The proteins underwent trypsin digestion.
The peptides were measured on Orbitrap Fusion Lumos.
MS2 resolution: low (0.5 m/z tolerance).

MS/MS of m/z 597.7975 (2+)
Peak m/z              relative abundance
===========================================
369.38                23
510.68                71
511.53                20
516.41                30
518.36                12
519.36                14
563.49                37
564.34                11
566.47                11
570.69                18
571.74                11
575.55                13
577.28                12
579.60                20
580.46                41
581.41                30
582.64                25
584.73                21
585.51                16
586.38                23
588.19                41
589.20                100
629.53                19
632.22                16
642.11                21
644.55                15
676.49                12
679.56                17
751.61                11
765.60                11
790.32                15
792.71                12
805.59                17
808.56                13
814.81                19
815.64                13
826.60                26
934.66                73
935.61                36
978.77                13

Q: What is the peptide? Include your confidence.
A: LFEELSAEEK [almost certain]

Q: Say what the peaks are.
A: 589.20: precursor-H2O^2+; 934.66: y8; 563.49: y5; 935.61: y8 isotope; 805.59: y7; 519.36: b4; 676.49: y6; 564.34: y5 isotope

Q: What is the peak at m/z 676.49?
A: Assignment for m/z 676.49: y6, i.e. the last 6 residues (LSAEEK), charge 1+.